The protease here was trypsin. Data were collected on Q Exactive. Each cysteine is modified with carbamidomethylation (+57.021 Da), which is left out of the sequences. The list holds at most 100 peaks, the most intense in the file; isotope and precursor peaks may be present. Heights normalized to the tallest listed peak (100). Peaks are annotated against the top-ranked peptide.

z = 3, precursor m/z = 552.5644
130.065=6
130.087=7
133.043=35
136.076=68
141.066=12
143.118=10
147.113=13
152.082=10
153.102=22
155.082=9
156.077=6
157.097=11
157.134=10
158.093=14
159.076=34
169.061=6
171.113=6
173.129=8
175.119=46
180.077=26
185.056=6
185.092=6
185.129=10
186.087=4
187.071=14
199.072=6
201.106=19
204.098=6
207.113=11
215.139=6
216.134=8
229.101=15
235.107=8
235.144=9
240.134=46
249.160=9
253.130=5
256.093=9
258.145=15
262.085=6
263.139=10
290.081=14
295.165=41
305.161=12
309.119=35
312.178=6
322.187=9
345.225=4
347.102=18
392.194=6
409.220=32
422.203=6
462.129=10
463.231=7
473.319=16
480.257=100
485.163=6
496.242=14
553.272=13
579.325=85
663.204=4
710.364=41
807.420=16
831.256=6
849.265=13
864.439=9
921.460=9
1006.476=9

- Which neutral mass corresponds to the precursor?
  Multiplying (m/z − 1.00728) by 3 gives a neutral mass of 1654.671 Da.

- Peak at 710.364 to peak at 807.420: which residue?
  Observed 97.056, residue mass 97.053, matched to proline (P).

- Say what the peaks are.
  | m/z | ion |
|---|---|
| 175.12 | y1 +R |
| 322.19 | y2 +F |
| 409.22 | y3 +S |
| 480.26 | y4 +A |
| 579.33 | y5 +V |
| 710.36 | y6 +M |
| 807.42 | y7 +P |
| 864.44 | y8 +G |
| 921.46 | y9 +G |
| 187.07 | b2 +DA |
| 347.10 | b3 +C |
| 849.27 | b9 |
| 158.09 | y1-NH3 |
| 305.16 | y2-NH3 |
| 392.19 | y3-NH3 |
| 463.23 | y4-NH3 |
| 496.24 | y10-NH3^2+ |
| 169.06 | b2-H2O |
| 831.26 | b9-H2O |
| 159.08 | a2 |
| 143.12 | internal VA-CO |
| 155.08 | internal GP |
| 171.11 | internal VA |
| 201.11 | internal PM-CO |
| 207.11 | internal SF-CO |
| 229.10 | internal PM |
| 235.11 | internal SF |
| 240.13 | internal VAS-H2O |
| 258.15 | internal VAS |
| 262.09 | internal CE-CO |
| 290.08 | internal CE |
| 462.13 | internal CEGD |
| 133.04 | Imm-C(cam) |

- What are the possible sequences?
  DACEGDSGGPMVASFR [secure]